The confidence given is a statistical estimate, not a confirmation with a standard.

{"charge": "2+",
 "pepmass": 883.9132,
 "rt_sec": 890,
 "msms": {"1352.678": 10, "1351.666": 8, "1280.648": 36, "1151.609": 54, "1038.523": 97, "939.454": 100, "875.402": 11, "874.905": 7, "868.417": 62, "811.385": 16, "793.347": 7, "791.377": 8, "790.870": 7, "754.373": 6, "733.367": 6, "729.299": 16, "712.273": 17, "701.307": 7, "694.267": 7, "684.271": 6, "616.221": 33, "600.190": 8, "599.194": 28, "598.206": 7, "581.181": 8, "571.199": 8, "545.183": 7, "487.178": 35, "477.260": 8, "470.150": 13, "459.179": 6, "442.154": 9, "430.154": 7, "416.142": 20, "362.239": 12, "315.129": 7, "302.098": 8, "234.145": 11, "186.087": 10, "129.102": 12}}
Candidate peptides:
  ADDNAEIVAGGNYDKSK 99%
Elemental formula: C73H115N21O30; Mass error: -0.0 ppm; Explained intensity: 86%; Bond coverage: 11 of 16; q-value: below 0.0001; Protein match: L-glutamate gamma-semialdehyde dehydrogenase (Celly_0635, F0RB68); Protein positions: 388-404; Order taken from the database: A1-D3, N12-D14, S16-K17
Peaks accounted for: 234.145 [y2]; 362.239 [y3]; 754.373 [y6]; 811.385 [y7]; 868.417 [y8]; 939.454 [y9]; 1038.523 [y10]; 1151.609 [y11]; 1280.648 [y12]; 733.367 [y14++]; 302.098 [b3]; 416.142 [b4]; 487.178 [b5]; 616.221 [b6]; 729.299 [b7]; 129.102 [y1-H2O]; 470.150 [b5-NH3]; 598.206 [b6-H2O]; 599.194 [b6-NH3]; 712.273 [b7-NH3]; 701.307 [a7]; 874.905 [parent-H2O++]; 875.402 [parent-NH3++]; 186.087 [internal NA]; 315.129 [internal NAE]; 430.154 [internal DNAE]

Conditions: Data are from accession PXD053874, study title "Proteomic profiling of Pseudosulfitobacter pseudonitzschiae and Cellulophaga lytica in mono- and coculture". Species in the dataset: Cellulophaga lytica and Pseudosulfitobacter pseudonitzschiae. Recorded for this sample: material: cells from agar colonies; medium: RMAR agar (1.2% agar). Digested with trypsin. Tandem mass spectra were obtained on Orbitrap Exploris 480 by means of HCD fragmentation.